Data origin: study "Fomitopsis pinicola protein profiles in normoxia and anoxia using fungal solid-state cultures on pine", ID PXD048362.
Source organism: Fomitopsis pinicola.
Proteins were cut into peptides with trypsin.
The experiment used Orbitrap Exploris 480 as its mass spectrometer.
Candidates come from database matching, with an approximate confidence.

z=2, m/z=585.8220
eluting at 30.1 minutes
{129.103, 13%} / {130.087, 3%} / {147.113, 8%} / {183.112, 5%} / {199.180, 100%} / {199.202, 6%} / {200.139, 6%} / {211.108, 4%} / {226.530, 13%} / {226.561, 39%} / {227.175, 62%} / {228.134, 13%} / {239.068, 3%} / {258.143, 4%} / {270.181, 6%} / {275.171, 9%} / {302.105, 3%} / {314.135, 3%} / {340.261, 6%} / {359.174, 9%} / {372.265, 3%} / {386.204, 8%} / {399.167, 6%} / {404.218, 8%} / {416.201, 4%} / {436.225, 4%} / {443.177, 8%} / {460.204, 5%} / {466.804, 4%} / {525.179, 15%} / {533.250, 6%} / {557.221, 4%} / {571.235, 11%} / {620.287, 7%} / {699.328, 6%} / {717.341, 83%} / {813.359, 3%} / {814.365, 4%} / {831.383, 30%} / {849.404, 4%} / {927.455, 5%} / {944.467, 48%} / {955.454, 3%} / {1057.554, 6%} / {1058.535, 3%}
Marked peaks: 147.11: y1 +K, 275.17: y2 +Q, 404.22: y3 +E, 533.25: y4 +E, 620.29: y5 +S, 717.34: y6 +P, 359.17: y6^2, 831.38: y7 +N, 416.20: y7^2, 944.47: y8 +L, 1057.55: y9 +I, 227.18: b2 +II, 340.26: b3 +L, 129.10: y1-H2O, 130.09: y1-NH3, 258.14: y2-NH3, 386.20: y3-H2O, 699.33: y6-H2O, 814.37: y7-NH3, 199.18: a2, 200.14: internal LN-CO, 228.13: internal LN, 314.14: internal PSE, 443.18: internal PSEE, 571.24: internal PSEEQ
Best candidate: IILNPSEEQK 99%
Chemical formula: C51H87N13O18
Monoisotopic mass: 1169.6292 Da
Mass error: +0.2 ppm
Share of listed intensity explained: 77%
Backbone bonds with an ion: 9 of 9
Measured neutral mass: 1169.629 Da